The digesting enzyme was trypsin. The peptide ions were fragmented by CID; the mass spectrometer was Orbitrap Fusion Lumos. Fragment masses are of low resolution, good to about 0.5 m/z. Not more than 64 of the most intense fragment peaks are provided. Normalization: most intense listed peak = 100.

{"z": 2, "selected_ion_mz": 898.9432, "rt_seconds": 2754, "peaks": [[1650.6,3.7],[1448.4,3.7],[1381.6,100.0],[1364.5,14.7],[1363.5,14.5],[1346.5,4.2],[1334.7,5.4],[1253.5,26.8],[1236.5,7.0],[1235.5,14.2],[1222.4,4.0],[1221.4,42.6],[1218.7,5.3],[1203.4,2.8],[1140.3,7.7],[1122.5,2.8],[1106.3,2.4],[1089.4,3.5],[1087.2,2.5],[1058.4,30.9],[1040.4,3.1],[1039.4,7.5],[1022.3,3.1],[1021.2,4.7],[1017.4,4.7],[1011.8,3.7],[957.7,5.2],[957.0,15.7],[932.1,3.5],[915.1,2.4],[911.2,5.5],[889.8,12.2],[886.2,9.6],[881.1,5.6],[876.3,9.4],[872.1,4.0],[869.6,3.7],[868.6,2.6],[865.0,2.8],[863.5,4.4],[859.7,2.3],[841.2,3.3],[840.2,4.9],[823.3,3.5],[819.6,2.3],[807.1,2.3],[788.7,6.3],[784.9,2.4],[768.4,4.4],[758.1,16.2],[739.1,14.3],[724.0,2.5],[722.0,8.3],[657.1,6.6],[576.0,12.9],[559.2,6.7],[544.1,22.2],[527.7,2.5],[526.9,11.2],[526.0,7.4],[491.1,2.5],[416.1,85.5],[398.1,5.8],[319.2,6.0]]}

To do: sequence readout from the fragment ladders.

Precursor neutral mass is 1795.872 Da (m/z 898.9432, charge state 2+).

y series (read from the C-terminus; start 19.018, water plus a proton):
y? 416.1: +397.1 = unidentified residues
y? 544.1: +128.0 = K/Q
y? 657.1: +113.0 = L/I
y? 758.1: +101.0 = T
y? 886.2: +128.1 = K/Q
y? 957.0: +70.8 = A
y? 1058.4: +101.4 = T
y? 1221.4: +163.0 = Y
y? 1334.7: +113.3 = L/I
y? 1448.4: +113.7 = N
Going from the last y ion to the whole peptide (MH+): 348.5 = unidentified residues

b-ion series, N-terminus onward, starting at 1.007 (a proton):
b? 576.0: +575.0 = unidentified residues
b? 739.1: +163.1 = Y
b? 840.2: +101.1 = T
b? 911.2: +71.0 = A
b? 1039.4: +128.2 = K/Q
b? 1140.3: +100.9 = T
b? 1253.5: +113.2 = L/I
b? 1381.6: +128.1 = K/Q
b? 1650.6: +269.0 = a gap consistent with L/I + R
Subtracting water and the last b ion from MH+: 128.3 = K/Q

Sequence with mass gaps: [gap 348.5]NLYTA(K/Q)TL(K/Q)[gap 269.0](K/Q). L is written for L/I.

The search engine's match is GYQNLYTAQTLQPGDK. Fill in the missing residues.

348.5 Da is GYQ, whose residues add up to 348.143.
269.0 Da is PGD, whose residues add up to 269.101.
Its calculated mass is 1795.874 Da, and the precursor gives 1795.872.

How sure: 99%
Ion assignments:
y(4)-H2O: 398.1
y(4): 416.1
y(5)-H2O: 526.0
y(5)-NH3: 526.9
y(5): 544.1
b(5)-NH3: 559.2
b(5): 576.0
y(6): 657.1
b(6)-NH3: 722.0
b(6): 739.1
y(7): 758.1
y(14)^2: 788.7
b(7)-NH3: 823.3
b(7): 840.2
b(7)+i: 841.2
y(8): 886.2
precursor-H2O^2: 889.8
b(8): 911.2
y(9): 957.0
b(9)-H2O: 1021.2
b(9): 1039.4
y(10): 1058.4
b(10)-H2O: 1122.5
b(10): 1140.3
y(11)-H2O: 1203.4
y(11): 1221.4
y(11)+i: 1222.4
b(11)-H2O: 1235.5
b(11): 1253.5
y(12): 1334.7
b(12)-H2O: 1363.5
b(12)-NH3: 1364.5
b(12): 1381.6
y(13): 1448.4
b(15): 1650.6